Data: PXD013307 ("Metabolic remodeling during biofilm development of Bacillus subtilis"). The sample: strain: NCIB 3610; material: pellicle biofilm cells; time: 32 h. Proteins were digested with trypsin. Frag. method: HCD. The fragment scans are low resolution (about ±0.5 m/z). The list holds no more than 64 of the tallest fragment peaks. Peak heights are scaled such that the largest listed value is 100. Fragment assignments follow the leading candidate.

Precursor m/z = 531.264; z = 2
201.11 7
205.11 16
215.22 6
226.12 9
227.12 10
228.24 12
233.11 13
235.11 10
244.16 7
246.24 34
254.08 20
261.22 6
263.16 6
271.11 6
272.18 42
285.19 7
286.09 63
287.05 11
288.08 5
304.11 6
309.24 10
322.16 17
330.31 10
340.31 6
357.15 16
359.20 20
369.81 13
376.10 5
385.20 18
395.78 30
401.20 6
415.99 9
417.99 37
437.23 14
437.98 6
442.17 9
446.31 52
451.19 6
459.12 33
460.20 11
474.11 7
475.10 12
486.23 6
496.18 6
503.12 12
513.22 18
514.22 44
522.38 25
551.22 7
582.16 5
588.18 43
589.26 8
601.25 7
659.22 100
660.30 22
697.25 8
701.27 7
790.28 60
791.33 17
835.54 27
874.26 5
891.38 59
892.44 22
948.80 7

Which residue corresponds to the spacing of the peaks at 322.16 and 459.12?
Difference 136.96, in line with histidine (H) (residue mass 137.06).

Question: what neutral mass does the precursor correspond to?
In daltons, 1060.513, from (m/z − 1.00728) × 2.

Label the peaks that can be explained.
a3 244.16
b3-H2O 254.08
b3 272.18
y2-H2O 304.11
y2 322.16
y5++ 330.31
b4-H2O 385.20
y6++ 395.78
y3-NH3 442.17
y7++ 446.31
y3 459.12
y3 13C 460.20
b5 474.11
p-H2O++ 522.38
y4 588.18
y4 13C 589.26
y5 659.22
y5 13C 660.30
y6 790.28
y6 13C 791.33
y7-NH3 874.26
y7 891.38
y7 13C 892.44

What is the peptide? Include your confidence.
* GLTMAEHFR (secure, 99%)